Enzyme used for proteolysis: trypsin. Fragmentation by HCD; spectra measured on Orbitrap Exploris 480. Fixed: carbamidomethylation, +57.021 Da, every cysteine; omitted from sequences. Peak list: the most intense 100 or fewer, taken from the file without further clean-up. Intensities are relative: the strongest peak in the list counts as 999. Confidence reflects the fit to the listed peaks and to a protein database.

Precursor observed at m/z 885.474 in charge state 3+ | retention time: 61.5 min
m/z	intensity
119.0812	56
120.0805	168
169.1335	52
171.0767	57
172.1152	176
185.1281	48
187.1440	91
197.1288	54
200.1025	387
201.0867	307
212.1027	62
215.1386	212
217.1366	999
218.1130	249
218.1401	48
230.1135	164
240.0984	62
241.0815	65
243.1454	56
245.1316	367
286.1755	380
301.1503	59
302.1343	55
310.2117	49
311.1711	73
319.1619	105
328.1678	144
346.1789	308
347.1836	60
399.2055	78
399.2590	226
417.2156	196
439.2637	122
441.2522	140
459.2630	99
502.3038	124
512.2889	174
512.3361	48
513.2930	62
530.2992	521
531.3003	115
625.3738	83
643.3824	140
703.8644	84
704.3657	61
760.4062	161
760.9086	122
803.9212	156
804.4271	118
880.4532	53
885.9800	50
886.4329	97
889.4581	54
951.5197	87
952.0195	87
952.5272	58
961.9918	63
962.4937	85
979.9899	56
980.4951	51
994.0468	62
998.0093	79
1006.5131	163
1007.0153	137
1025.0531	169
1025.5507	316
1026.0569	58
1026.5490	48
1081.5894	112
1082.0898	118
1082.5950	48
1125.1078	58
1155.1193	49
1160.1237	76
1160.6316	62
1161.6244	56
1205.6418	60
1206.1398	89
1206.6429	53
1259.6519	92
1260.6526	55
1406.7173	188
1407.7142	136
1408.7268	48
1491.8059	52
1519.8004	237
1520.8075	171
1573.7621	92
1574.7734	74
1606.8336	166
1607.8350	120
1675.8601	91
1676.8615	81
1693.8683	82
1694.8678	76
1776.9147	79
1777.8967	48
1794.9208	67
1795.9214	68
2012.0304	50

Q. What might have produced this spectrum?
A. MITLAIPVNKPGRFESFFLSSTQA (prob. 0.99)

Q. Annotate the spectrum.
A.
a2 217.1366
b5 530.2992
y2-H2O 200.1025
internal TLA 286.1755
b2 245.1316
b18++ M+1 1025.5507
b3 346.1789
y2-NH3 201.0867
y2 218.1130
internal ITLA 399.2590
internal IT 215.1386
b5-H2O 512.2889
b18++ 1025.0531
Imm-F 120.0805
internal TQ 230.1135
y18++ 1006.5131
b3-H2O 328.1678
b4-H2O 441.2522
b6 643.3824
y18++ M+1 1007.0153
a5 502.3038
internal PVNK 439.2637
b19++ M+1 1082.0898
b5 M+1 531.3003
b19++ 1081.5894
y3 319.1619
b4 459.2630
y14 1573.7621
internal IT-CO 187.1440
y22++ M+1 1206.1398
b17++ M+1 952.0195
b17++ 951.5197
b6-H2O 625.3738
y18-NH3++ 998.0093
b21-NH3++ 1160.1237
y14 M+1 1574.7734
internal PVN 311.1711
internal TQ-H2O 212.1027
b5-H2O M+1 513.2930
b21-NH3++ M+1 1160.6316
y22++ 1205.6418
b3 M+1 347.1836
y3-H2O 301.1503
b17++ M+2 952.5272
b20++ 1125.1078
b18++ M+2 1026.0569
internal NK 243.1454
y3-NH3 302.1343
internal PV 197.1288
y22++ M+2 1206.6429
internal PV-CO 169.1335
y18 2012.0304
y21++ 1155.1193
internal IPV 310.2117
internal LA 185.1281
a2 M+1 218.1401
b19++ M+2 1082.5950

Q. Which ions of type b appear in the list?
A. b2, b3, b4, b5, b6, b17, b18, b19 and b20.